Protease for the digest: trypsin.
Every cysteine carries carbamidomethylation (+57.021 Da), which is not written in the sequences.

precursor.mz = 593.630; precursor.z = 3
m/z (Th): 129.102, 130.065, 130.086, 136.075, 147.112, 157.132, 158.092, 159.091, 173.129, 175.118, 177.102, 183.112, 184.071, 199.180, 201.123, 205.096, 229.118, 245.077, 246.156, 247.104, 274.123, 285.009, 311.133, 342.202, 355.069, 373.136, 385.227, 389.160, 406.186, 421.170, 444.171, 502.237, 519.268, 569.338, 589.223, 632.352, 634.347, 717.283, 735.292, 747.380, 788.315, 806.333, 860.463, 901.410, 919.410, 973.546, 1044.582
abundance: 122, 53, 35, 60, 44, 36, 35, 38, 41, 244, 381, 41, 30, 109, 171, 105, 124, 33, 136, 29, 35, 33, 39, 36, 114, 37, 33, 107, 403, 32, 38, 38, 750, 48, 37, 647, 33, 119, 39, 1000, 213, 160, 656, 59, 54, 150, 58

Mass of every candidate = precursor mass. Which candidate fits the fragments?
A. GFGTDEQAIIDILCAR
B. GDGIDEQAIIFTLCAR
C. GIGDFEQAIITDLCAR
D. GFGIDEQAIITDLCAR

Answer: A, GFGTDEQAIIDILCAR. Series b and y, matched ions: 13 for A, 4 for B, 4 for C and 5 for D.

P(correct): 0.99
Fragment ions: 158.092 -> y1-NH3; 175.118 -> y1; 177.102 -> a2; 201.123 -> int(ID-CO); 205.096 -> b2; 229.118 -> int(ID); 245.077 -> int(DE); 246.156 -> y2; 274.123 -> int(LC); 342.202 -> int(IID); 373.136 -> int(DEQ); 389.160 -> y3-NH3; 406.186 -> y3; 421.170 -> int(FGTD); 444.171 -> int(DEQA); 502.237 -> y4-NH3; 519.268 -> y4; 589.223 -> b6-H2O; 632.352 -> y5; 717.283 -> b7-H2O; 735.292 -> b7; 747.380 -> y6; 788.315 -> b8-H2O; 806.333 -> b8; 860.463 -> y7; 901.410 -> b9-H2O; 919.410 -> b9; 973.546 -> y8; 1044.582 -> y9